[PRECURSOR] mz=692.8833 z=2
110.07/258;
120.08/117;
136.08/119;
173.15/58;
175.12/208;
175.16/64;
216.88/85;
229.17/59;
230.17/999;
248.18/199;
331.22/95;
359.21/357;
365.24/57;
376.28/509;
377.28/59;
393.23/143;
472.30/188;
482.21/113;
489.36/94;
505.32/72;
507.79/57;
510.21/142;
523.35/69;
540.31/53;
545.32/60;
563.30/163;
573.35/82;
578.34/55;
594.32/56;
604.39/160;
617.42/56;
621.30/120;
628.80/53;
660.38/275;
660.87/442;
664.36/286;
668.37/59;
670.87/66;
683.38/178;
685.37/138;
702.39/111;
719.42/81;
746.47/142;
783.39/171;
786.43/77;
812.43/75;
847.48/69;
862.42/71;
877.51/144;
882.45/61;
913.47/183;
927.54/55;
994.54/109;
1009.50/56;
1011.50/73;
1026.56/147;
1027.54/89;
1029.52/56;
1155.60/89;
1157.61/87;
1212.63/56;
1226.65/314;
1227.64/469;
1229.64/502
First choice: [TMT6plex]-EITEC[Carbamidomethyl]FK[TMT6plex] [99%]
Modified residues: a TMT 6/10/11-plex tag on the N-terminus, carbamidomethylation on C5 and a TMT 6/10/11-plex tag on K7 | Chemical formula: C56[13C]8H103N11[15N]2O18S | Matched intensity: 33% | Bonds covered: 6 of 6 | Observed mass: 1383.752 Da
What each peak is:
110.07/258 <unknown>;
120.08/117 <immonium F>;
136.08/119 <unknown>;
173.15/58 <unknown>;
175.12/208 <unknown>;
175.16/64 <unknown>;
216.88/85 <unknown>;
229.17/59 <unknown>;
230.17/999 <whole tag>;
248.18/199 <unknown>;
331.22/95 <a1>;
359.21/357 <b1>;
365.24/57 <unknown>;
376.28/509 <y1>;
377.28/59 <unknown>;
393.23/143 <unknown>;
472.30/188 <b2>;
482.21/113 <unknown>;
489.36/94 <unknown>;
505.32/72 <unknown>;
507.79/57 <unknown>;
510.21/142 <unknown>;
523.35/69 <y2>;
540.31/53 <unknown>;
545.32/60 <unknown>;
563.30/163 <unknown>;
573.35/82 <b3>;
578.34/55 <unknown>;
594.32/56 <unknown>;
604.39/160 <unknown>;
617.42/56 <unknown>;
621.30/120 <unknown>;
628.80/53 <unknown>;
660.38/275 <unknown>;
660.87/442 <unknown>;
664.36/286 <unknown>;
668.37/59 <unknown>;
670.87/66 <unknown>;
683.38/178 <y3>;
685.37/138 <unknown>;
702.39/111 <b4>;
719.42/81 <unknown>;
746.47/142 <unknown>;
783.39/171 <unknown>;
786.43/77 <unknown>;
812.43/75 <y4>;
847.48/69 <unknown>;
862.42/71 <b5>;
877.51/144 <unknown>;
882.45/61 <unknown>;
913.47/183 <y5>;
927.54/55 <unknown>;
994.54/109 <unknown>;
1009.50/56 <b6>;
1011.50/73 <unknown>;
1026.56/147 <y6>;
1027.54/89 <unknown>;
1029.52/56 <unknown>;
1155.60/89 <unknown>;
1157.61/87 <unknown>;
1212.63/56 <unknown>;
1226.65/314 <unknown>;
1227.64/469 <unknown>;
1229.64/502 <unknown>

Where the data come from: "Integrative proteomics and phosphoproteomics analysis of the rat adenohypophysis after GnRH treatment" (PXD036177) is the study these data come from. Sample species: Rattus norvegicus. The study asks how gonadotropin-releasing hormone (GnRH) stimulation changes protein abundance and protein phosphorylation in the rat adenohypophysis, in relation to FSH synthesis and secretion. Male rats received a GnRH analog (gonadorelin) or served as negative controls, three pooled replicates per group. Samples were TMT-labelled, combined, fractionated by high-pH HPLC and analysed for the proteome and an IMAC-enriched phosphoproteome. Recorded for this sample: material: adenohypophysis; multiplexed conditions: negative control and GnRH (gonadorelin) treated. The digestion used trypsin. Recorded with HCD fragmentation (instrument: Q Exactive HF).